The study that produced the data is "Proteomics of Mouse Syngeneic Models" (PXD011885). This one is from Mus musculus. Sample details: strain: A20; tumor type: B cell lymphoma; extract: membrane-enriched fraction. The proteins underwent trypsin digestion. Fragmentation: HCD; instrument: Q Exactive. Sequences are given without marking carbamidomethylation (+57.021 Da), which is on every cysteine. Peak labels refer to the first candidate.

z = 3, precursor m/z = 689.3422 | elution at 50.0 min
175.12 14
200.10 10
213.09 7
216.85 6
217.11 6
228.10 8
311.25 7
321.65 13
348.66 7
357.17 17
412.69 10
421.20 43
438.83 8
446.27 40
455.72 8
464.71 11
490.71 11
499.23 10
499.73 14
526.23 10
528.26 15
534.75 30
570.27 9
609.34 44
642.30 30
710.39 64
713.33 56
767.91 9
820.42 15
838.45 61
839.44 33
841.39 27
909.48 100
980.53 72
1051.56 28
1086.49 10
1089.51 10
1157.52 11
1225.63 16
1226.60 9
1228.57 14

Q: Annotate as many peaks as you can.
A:
| m/z | ion |
|---|---|
| 175.12 | y1 |
| 446.27 | y4 |
| 609.34 | y5 |
| 710.39 | y6 |
| 838.45 | y7 |
| 909.48 | y8 |
| 980.53 | y9 |
| 1051.56 | y10 |
| 1225.63 | y12 |
| 528.26 | b4 |
| 642.30 | b5 |
| 321.65 | b5 2+ |
| 713.33 | b6 |
| 357.17 | b6 2+ |
| 841.39 | b7 |
| 421.20 | b7 2+ |
| 464.71 | b8 2+ |
| 1086.49 | b10 |
| 1157.52 | b11 |
| 1228.57 | b12 |
| 820.42 | y7-H2O |
| 348.66 | b6-NH3 2+ |
| 412.69 | b7-NH3 2+ |
| 455.72 | b8-H2O 2+ |
| 499.23 | b9-H2O 2+ |
| 499.73 | b9-NH3 2+ |
| 534.75 | b10-H2O 2+ |
| 570.27 | b11-H2O 2+ |
| 200.10 | internal AQ |

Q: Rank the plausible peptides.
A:
  NRQENAQSSAAAQTYSLAR	secure, 99%

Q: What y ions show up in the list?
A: y1, y4, y5, y6, y7, y8, y9, y10 and y12.

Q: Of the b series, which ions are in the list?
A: b4, b5, b6, b7, b8, b10, b11 and b12.

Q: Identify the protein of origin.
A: Linker for activation of T-cells family member 2 (Lat2, Q9JHL0), residues 45 to 63.

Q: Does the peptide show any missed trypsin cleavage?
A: 1, located after R2.